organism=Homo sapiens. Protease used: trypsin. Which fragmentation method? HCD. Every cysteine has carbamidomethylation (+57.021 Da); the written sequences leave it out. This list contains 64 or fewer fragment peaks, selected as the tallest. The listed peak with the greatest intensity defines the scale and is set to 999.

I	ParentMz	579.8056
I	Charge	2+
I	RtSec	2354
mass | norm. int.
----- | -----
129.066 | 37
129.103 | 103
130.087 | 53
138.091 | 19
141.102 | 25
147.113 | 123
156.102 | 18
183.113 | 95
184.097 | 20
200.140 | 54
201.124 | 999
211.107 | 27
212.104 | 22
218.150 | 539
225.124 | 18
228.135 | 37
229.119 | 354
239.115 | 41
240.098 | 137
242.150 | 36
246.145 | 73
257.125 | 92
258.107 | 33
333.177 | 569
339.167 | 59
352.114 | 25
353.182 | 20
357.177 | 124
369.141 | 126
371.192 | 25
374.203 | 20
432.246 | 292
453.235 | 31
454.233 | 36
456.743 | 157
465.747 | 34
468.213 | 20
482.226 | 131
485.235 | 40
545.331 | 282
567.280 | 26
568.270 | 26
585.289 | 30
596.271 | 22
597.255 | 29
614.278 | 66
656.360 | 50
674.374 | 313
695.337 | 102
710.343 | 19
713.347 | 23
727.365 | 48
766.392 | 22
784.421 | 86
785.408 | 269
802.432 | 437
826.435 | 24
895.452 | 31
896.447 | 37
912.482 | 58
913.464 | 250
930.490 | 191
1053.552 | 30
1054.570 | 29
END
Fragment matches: 201.124 = a2, 333.177 = y3, 218.150 = y2, 802.432 = y7, 229.119 = b2, 674.374 = y6, 432.246 = y4, 545.331 = y5, 785.408 = y7-NH3, 913.464 = y8-NH3, 930.490 = y8, 456.743 = y8-H2O²⁺, 357.177 = b3, 147.113 = y1, 129.103 = y1-H2O, 257.125 = int QQ, 784.421 = y7-H2O, 614.278 = b5, 339.167 = b3-H2O, 912.482 = y8-H2O, 200.140 = y2-H2O, 130.087 = y1-NH3, 656.360 = y6-H2O, 727.365 = b6, 485.235 = b4, 242.150 = int LQ, 465.747 = y8²⁺, 258.107 = int QQ(+0.98), 597.255 = b5-NH3, 211.107 = b2-H2O, 371.192 = int QQ(+0.98)L, 826.435 = b7, 596.271 = b5-H2O, 468.213 = b4-NH3, 710.343 = b6-NH3
Top candidate: DLQQQ(+0.98)LVDAK, 99%
Elemental formula: C49H83N13O19
Calculated mass: 1157.5928 Da
Precursor error: +3.3 ppm
Share of listed intensity explained: 82%
Bonds covered: 8 of 9
From protein: Alpha-taxilin (TXLNA, P40222)
Position in protein: 331-340
Observed mass: 1157.597 Da
Stretches of unproven order: D1-L2